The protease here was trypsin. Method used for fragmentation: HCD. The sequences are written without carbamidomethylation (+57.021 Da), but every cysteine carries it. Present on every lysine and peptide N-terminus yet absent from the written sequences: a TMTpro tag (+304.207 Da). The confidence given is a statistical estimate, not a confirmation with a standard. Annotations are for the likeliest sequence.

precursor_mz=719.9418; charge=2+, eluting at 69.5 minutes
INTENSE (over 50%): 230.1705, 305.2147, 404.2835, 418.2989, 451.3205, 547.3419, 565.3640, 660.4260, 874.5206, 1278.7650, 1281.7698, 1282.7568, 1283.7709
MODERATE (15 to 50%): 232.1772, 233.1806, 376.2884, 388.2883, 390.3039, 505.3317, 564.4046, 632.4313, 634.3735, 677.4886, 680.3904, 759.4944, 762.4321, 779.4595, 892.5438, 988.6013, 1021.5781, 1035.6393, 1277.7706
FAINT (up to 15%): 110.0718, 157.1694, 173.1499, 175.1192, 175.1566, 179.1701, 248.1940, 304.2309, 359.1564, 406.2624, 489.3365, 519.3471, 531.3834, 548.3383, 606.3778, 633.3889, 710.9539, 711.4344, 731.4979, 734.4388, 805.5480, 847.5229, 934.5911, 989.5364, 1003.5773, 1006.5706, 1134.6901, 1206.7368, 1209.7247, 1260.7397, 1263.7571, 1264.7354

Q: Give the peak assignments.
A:
ion	m/z
y1 +K	451.3205
y2 +N	565.3640
y3 +D	680.3904
y4 +V	779.4595
y5 +L	892.5438
y6 +E	1021.5781
b1 +L	418.2989
b2 +E	547.3419
b3 +L	660.4260
b4 +V	759.4944
b5 +D	874.5206
y2-NH3	548.3383
y4-NH3	762.4321
y6-H2O	1003.5773
a1	390.3039
a2	519.3471
a3	632.4313
a4	731.4979
prec-NH3²⁺	711.4344
whole tag	305.2147

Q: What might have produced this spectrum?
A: LELVDNK
Est. probability: 0.99
Other candidates: none in contention